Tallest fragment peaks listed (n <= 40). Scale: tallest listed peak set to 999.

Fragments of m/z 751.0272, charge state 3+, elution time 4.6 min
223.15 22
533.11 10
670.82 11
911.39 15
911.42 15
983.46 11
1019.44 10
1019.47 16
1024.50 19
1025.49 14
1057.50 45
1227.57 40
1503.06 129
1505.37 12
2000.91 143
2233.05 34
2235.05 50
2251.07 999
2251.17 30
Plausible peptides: {"HISSENSGVLHASASNNNDAVK": "60%"}
Fragment assignments: 1019.47: y10, 1227.57: y12, 670.82: y13++, 2000.91: y20, 1057.50: y21++, 911.42: b9, 1024.50: b10, 223.15: a2, 2251.07: precursor

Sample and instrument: Protein cleavage by trypsin.